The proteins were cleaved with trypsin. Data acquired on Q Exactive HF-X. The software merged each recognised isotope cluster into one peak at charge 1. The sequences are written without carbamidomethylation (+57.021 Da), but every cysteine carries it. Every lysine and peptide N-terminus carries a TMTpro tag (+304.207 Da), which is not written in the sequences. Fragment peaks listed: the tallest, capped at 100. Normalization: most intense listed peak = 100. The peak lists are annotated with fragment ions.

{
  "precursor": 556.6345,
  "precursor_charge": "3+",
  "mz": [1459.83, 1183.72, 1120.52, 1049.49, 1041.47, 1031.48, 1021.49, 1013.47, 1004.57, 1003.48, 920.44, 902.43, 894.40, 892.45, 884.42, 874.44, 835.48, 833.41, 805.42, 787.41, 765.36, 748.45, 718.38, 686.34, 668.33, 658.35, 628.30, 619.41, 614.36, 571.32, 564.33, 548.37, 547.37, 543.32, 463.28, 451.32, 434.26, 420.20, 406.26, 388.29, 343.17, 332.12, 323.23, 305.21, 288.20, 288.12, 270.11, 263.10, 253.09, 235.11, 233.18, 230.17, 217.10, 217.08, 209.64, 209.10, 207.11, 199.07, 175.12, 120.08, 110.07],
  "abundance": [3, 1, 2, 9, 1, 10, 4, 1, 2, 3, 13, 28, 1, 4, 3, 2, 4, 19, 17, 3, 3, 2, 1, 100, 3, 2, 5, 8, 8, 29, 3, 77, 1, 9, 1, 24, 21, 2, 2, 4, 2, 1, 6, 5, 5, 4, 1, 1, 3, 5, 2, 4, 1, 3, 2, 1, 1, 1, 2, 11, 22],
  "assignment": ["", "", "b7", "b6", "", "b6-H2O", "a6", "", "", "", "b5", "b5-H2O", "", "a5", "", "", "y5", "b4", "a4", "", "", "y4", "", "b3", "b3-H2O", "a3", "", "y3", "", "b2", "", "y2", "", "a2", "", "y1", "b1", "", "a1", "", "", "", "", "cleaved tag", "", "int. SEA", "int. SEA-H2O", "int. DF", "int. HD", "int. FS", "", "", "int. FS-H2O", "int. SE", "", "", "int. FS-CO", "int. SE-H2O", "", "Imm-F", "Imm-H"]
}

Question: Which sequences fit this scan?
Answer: EHDFSEAPK - 99%

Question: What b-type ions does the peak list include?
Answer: b1, b2, b3, b4, b5, b6 and b7.

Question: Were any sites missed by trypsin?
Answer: Missed sites: 0.